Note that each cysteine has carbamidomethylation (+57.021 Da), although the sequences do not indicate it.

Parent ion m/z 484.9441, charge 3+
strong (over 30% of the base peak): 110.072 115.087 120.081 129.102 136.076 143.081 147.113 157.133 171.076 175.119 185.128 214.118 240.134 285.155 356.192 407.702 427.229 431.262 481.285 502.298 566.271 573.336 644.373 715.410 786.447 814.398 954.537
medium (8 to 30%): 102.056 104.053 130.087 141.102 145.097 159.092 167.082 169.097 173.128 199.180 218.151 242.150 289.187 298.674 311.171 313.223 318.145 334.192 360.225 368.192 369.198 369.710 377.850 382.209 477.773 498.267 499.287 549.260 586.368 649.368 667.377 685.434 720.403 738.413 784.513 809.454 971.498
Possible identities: {"IAGVGTPAAAAAAAAAAK": "99%"}
PTMs: none | Molecular formula: C63H109N19O20 | Error: +0.6 ppm | Intensity explained: 59% | Cleavages seen: 13 of 17 | Protein: Elastin (ELN, P15502) | Position in protein: 295-312 | Taxon: Homo sapiens | Order not shown by the fragments: I1-A2, V4-T6, P7-A8
Peak identities: 115.087 internal AA-CO, 129.102 y(1)-H2O, 130.087 y(1)-NH3, 141.102 internal PA-CO, 143.081 internal AA, 145.097 y(3) 2+, 147.113 y(1), 157.133 a(2), 169.097 internal PA, 185.128 b(2), 214.118 internal GVG, 218.151 y(2), 240.134 internal PAA, 242.150 b(3), 285.155 internal AGVG, 289.187 y(3), 311.171 internal PAAA, 360.225 y(4), 382.209 internal PAAAA, 431.262 y(5), 477.773 y(12) 2+, 499.287 b(6), 502.298 y(6), 573.336 y(7), 644.373 y(8), 649.368 b(8)-H2O, 667.377 b(8), 715.410 y(9), 720.403 b(9)-H2O, 738.413 b(9), 786.447 y(10), 809.454 b(10), 954.537 y(12)

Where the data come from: Biological source: Homo sapiens. Sample conditions: material: lung tissue; clinical group: lung adenocarcinoma tumor; method: nanoLC-MS/MS, Q Exactive Plus, data-dependent, label-free. Note that fragmentation was by HCD.